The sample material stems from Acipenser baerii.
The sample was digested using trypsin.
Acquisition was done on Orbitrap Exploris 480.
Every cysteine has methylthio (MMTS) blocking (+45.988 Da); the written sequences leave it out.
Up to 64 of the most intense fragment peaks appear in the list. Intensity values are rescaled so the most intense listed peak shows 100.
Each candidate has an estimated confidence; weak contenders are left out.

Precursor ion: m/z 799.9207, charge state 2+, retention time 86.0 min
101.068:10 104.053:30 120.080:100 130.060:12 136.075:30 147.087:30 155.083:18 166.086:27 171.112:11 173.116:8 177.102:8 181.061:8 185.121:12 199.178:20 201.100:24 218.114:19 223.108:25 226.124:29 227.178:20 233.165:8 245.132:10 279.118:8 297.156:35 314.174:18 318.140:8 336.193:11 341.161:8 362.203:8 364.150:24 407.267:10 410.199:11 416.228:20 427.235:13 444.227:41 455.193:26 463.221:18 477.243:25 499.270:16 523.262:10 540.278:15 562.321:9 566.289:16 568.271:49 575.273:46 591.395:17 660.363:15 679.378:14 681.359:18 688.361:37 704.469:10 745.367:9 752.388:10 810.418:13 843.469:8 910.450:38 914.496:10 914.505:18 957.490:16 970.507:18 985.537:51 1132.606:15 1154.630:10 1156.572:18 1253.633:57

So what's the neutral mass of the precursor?
1597.827 Da, the result of (m/z minus 1.00728) times 2.

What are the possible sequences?
ILAEYVPGAAFMLGF
Probability: 99%

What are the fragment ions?
y1 166.086
y2 223.108
y3 336.193
y9 910.450
b2 227.178
b8 843.469
b9 914.496
b10 985.537
b11 1132.606
a2 199.178
int. PGAA 297.156
int. LAE 314.174
int. AEY 364.150
int. PGAAF 444.227
int. AEYV 463.221
immonium M 104.053
immonium F 120.080
immonium Y 136.075

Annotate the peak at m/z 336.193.
m/z: 336.193 | Ion: y3 | Description: the last 3 residues (LGF), charge 1+

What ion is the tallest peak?
The annotation at m/z 120.080 is immonium F, which stands for the immonium ion of phenylalanine.